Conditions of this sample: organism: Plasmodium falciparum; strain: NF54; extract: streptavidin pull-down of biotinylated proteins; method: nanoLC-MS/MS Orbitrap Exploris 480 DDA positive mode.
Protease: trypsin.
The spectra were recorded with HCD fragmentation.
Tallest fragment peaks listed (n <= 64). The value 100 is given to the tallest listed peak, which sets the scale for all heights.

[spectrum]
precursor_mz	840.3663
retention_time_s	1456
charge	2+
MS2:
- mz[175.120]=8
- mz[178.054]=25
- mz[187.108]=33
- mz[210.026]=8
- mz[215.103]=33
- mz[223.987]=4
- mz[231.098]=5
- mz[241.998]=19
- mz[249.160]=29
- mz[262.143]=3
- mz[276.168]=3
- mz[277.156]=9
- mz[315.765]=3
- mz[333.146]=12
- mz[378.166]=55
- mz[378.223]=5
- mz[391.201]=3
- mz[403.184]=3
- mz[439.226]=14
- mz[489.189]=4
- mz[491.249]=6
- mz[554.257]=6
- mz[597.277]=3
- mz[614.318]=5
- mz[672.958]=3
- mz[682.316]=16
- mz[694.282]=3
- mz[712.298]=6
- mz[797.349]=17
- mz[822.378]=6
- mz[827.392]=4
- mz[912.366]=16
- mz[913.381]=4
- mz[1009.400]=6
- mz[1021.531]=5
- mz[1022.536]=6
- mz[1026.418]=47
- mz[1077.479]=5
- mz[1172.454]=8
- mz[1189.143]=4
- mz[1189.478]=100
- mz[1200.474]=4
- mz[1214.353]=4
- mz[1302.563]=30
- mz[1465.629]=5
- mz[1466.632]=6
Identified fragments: 175.120 -> y1 +R, 276.168 -> y2 +T, 439.226 -> y3 +Y, 554.257 -> y4 +D, 682.316 -> y5 +Q, 797.349 -> y6 +D, 912.366 -> y7 +D, 1026.418 -> y8 +N, 1189.478 -> y9 +Y, 1302.563 -> y10 +I, 1465.629 -> y11 +Y, 215.103 -> b2 +DV, 378.166 -> b3 +Y, 491.249 -> b4 +I, 1009.400 -> y8-17, 1172.454 -> y9-17, 187.108 -> a2, 249.160 -> internal-YI-28, 277.156 -> internal-YI, 391.201 -> internal-IYN, 1466.632 -> y11+i
Top candidate: DVYIYNDDQDYTR
Assignment confidence: 0.99
Modifications: none; Chemical formula: C73H102N18O28; Theoretical neutral mass: 1678.7111 Da; Error: +4.1 ppm; Explained intensity: 75%; Cleavages seen: 11 of 12